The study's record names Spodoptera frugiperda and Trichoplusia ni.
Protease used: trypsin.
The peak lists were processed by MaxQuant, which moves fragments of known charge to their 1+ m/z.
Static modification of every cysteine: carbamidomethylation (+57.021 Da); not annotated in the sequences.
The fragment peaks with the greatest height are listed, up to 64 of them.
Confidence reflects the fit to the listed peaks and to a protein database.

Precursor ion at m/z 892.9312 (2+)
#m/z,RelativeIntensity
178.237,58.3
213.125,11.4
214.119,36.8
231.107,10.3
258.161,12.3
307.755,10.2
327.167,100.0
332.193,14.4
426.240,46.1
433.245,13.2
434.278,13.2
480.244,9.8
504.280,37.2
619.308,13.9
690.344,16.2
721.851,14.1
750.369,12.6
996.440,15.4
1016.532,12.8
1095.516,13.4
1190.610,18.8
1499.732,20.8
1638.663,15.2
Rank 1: WVGHDSSINVADATQGK
Conf.: secure, 99%
Theoretical neutral mass: 1783.8489 Da
Precursor mass error: -0.6 ppm
Bonds covered: 11 of 16
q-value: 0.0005
Observed mass: 1783.848 Da
Termini: one end was not made by the enzyme
Residues the ladder does not order: W1-V2, I8-N9, Q15-K17
Matched peaks: 214.119 is internal NV; 258.161 is a2; 332.193 is y3; 433.245 is y4; 480.244 is b4; 504.280 is y5; 619.308 is y6; 690.344 is y7; 721.851 is y14++; 750.369 is y15++; 996.440 is b9; 1016.532 is y10; 1095.516 is b10; 1190.610 is y12; 1499.732 is y15